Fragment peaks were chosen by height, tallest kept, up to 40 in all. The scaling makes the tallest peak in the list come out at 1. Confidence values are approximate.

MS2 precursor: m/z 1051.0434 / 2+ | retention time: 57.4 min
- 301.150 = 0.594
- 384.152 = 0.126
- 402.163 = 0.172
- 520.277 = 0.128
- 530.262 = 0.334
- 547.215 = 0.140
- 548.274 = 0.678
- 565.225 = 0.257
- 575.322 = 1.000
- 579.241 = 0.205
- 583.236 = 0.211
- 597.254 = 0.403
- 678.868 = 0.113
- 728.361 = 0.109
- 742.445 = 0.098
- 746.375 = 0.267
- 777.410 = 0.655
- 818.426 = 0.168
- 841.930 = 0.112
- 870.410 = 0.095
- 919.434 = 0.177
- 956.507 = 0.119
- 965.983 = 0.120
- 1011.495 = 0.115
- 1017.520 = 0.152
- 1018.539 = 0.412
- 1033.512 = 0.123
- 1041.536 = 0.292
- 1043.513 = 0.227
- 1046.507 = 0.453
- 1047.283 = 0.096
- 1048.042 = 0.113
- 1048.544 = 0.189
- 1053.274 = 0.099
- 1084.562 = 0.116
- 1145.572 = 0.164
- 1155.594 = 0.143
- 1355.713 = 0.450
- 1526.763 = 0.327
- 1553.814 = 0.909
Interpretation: LGFTEPTPIQAQGWPM(ox)ALK (secure)
Elemental formula: C97H149N23O27S; Monoisotopic mass: 2100.0714 Da; Precursor mass error: +0.4 ppm; Residues whose order the peaks leave open: L1-G2, F3-T4, P6-T7, P8-I9, G13-W14, P15-K19
Peak identities:
y5 575.322
y14 1553.814
b5 548.274
y14²⁺ 777.410
y12 1355.713
b5-H2O 530.262
b14 1526.763
b7 746.375
y7 818.426
y10 1145.572
y9 1017.520
b11 1155.594
a5 520.277
y17²⁺ 965.983
b9 956.507
b10 1084.562
y15²⁺ 841.930
b7-H2O 728.361

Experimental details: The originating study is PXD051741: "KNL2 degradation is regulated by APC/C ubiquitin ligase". This sample is of Arabidopsis thaliana origin. Sample details: extract: IgG bead affinity purification, in-gel tryptic digest. Proteins were proteolysed with trypsin. Analysis was carried out on maXis.